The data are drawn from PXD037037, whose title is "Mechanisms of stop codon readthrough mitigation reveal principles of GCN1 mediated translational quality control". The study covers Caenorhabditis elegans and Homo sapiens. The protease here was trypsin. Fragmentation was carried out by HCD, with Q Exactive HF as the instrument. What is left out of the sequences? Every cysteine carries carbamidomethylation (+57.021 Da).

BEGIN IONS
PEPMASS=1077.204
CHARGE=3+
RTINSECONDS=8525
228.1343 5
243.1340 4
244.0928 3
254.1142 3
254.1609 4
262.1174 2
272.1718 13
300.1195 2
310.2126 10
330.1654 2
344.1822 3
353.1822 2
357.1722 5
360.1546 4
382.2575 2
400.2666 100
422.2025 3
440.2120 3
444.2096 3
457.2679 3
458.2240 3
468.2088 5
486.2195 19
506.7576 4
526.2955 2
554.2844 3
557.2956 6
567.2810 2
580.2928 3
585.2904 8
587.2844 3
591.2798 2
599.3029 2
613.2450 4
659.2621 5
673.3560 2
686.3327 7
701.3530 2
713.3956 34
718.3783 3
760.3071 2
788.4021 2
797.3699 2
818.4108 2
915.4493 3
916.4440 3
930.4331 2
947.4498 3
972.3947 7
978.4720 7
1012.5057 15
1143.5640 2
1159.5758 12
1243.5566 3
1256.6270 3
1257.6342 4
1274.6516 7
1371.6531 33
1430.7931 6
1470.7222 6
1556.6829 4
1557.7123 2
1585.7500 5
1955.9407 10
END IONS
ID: LTIENFSELNLPSSVDVPDFPSDPTDPRK - probable
Modifications: none; Elemental formula: C143H221N35O50; Monoisotopic mass: 3228.5827 Da; Matched intensity: 79%; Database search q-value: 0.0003; From protein: Probable glutamine--tRNA ligase (qars-1, O62431); Residues: 583-611; Organism: Caenorhabditis elegans; Neutral mass: 3228.590 Da
Ions assigned: {"y3": 400.2666, "y6": 713.3956, "y8": 915.4493, "y9": 1012.5057, "y9++": 506.7576, "y10": 1159.5758, "y10++": 580.2928, "y12": 1371.6531, "y12++": 686.3327, "y13": 1470.7222, "y14": 1585.7500, "y18": 1955.9407, "y18++": 978.4720, "y23++": 1256.6270, "b4": 457.2679, "b6": 718.3783, "b11": 1274.6516, "y3-H2O": 382.2575, "b3-H2O": 310.2126, "b5-NH3": 554.2844, "b6-NH3": 701.3530, "b8-H2O": 916.4440, "b10-H2O": 1143.5640, "b11-NH3": 1257.6342, "internal LN": 228.1343, "internal IE": 243.1340, "internal EN": 244.0928, "internal PR": 254.1609, "internal NF": 262.1174, "internal PSD": 300.1195, "internal SEL": 330.1654, "internal TIE": 344.1822, "internal PDF": 360.1546, "internal SELN": 444.2096, "internal TIEN": 458.2240, "internal PSSVD": 486.2195, "internal PSSVDV": 585.2904, "internal PSDPTD": 613.2450}